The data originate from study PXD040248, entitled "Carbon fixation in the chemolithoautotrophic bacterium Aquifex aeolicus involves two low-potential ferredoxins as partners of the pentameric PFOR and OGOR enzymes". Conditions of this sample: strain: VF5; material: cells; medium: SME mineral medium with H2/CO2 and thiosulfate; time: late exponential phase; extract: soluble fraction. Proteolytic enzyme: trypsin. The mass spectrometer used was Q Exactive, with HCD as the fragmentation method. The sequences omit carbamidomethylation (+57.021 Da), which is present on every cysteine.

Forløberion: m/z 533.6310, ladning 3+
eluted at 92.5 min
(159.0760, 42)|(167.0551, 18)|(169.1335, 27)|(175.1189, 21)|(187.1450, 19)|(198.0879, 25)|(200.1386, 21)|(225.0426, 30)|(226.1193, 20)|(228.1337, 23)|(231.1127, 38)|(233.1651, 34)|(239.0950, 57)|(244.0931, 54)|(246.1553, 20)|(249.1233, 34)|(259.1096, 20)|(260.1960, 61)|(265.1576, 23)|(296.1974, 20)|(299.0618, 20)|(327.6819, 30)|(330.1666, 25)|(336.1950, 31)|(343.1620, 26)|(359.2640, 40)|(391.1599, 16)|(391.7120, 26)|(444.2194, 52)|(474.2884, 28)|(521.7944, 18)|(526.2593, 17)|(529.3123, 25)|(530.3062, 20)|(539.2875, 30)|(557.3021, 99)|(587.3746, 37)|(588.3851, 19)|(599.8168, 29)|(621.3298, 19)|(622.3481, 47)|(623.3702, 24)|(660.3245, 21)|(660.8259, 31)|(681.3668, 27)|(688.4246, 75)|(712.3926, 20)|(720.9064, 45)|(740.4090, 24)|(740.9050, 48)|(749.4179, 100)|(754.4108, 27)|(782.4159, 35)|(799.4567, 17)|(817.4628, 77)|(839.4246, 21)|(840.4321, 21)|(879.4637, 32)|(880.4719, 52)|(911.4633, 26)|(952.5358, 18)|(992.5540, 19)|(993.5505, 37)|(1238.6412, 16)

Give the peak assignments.
  260.1960 y2 +LK
  359.2640 y3 +V
  474.2884 y4 +D
  587.3746 y5 +L
  688.4246 y6 +T
  817.4628 y7 +E
  521.7944 y9^2 +PQ
  720.9064 y12^2 +ERL
  749.4179 y13^2 +G
  159.0760 b2 +TG
  444.2194 b4 +ER
  557.3021 b5 +L
  327.6819 b6^2 +P
  782.4159 b7 +Q
  391.7120 b7^2
  911.4633 b8 +E
  799.4567 y7-H2O
  712.3926 y12-NH3^2
  740.4090 y13-H2O^2
  740.9050 y13-NH3^2
  539.2875 b5-H2O
  529.3123 a5
  226.1193 PQ internal
  330.1666 TLD internal

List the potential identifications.
TGERLPQETLDVLK
Assignment confidence: 99%
Runners-up: -

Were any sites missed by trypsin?
Uncut after R4; total 1.

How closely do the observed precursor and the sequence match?
Against the calculated m/z of 533.6298, the error is +2.3 ppm.